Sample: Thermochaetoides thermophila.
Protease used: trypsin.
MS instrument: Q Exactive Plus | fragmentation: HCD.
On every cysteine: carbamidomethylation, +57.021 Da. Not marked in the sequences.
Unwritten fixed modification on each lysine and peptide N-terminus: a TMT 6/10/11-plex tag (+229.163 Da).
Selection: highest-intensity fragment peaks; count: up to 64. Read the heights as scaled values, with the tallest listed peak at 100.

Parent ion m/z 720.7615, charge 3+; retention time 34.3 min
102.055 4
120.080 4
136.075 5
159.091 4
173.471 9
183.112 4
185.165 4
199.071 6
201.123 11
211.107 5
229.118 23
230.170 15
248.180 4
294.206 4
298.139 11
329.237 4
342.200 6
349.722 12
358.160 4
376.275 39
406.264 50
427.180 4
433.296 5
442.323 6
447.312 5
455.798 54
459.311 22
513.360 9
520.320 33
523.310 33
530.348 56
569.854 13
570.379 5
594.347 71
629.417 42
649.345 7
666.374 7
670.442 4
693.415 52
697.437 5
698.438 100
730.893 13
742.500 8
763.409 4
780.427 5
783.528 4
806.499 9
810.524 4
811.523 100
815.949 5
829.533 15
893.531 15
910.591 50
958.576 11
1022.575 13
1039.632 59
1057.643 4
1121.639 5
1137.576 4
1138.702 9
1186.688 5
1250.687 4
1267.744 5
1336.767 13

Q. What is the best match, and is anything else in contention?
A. VIAGQLVEVESLVAM(ox)K
Match probability: 0.99

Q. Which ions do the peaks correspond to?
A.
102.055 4 immonium E
120.080 4 none
136.075 5 none
159.091 4 none
173.471 9 none
183.112 4 internal SL-H2O
185.165 4 none
199.071 6 none
201.123 11 internal SL
211.107 5 internal VE-H2O
229.118 23 internal VE
230.170 15 tag ion
248.180 4 none
294.206 4 none
298.139 11 none
329.237 4 b1
342.200 6 internal LVE
349.722 12 none
358.160 4 internal EVE
376.275 39 y1
406.264 50 none
427.180 4 none
433.296 5 none
442.323 6 b2
447.312 5 none
455.798 54 none
459.311 22 y2-CH4SO
513.360 9 b3
520.320 33 none
523.310 33 y2
530.348 56 y3-CH4SO
569.854 13 none
570.379 5 b4
594.347 71 y3
629.417 42 y4-CH4SO
649.345 7 none
666.374 7 y10-H2O++
670.442 4 a5
693.415 52 y4
697.437 5 none
698.438 100 b5
730.893 13 none
742.500 8 y5-CH4SO
763.409 4 none
780.427 5 none
783.528 4 a6
806.499 9 y5
810.524 4 none
811.523 100 b6
815.949 5 y13-NH3++
829.533 15 y6-CH4SO
893.531 15 y6
910.591 50 b7
958.576 11 y7-CH4SO
1022.575 13 y7
1039.632 59 b8
1057.643 4 y8-CH4SO
1121.639 5 y8
1137.576 4 none
1138.702 9 b9
1186.688 5 y9-CH4SO
1250.687 4 y9
1267.744 5 b10
1336.767 13 b11-H2O

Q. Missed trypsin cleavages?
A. Zero.

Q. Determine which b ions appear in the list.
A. b1, b2, b3, b4, b5, b6, b7, b8, b9 and b10.